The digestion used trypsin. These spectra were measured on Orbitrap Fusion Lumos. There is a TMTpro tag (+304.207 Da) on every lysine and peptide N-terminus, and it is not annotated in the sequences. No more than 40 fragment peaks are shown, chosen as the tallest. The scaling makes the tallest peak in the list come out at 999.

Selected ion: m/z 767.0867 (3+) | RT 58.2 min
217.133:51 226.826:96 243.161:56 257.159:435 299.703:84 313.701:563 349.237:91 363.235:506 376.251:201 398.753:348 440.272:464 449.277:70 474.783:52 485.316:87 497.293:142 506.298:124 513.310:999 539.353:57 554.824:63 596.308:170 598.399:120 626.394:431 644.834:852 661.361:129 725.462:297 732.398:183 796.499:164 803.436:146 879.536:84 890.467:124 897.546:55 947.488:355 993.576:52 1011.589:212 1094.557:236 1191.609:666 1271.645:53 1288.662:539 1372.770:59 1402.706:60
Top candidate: AHIVATNPPFGSAAGTNITR
Confidence: secure, 99%
Competing matches: none close
Modified residues: only the fixed ones
Calculated mass: 2298.2405 Da
Neutral mass: 2298.238 Da
Residues whose order the peaks leave open: G15-R20
Peak annotations:
b2	513.310
y13++	644.834
y12	1191.609
b3++	313.701
y13	1288.662
b4++	363.235
b6-H2O++	440.272
b2++	257.159
b3	626.394
y10	947.488
b5++	398.753
b4	725.462
y11	1094.557
b7	1011.589
b1	376.251
y7	732.398
y12++	596.308
b5	796.499
y8	803.436
b7-H2O++	497.293
y6	661.361
y9	890.467
b7++	506.298
a3	598.399
a2	485.316
b6-H2O	879.536
b6++	449.277
b8++	554.824
y14	1402.706
b6	897.546
y13-NH3	1271.645
b7-H2O	993.576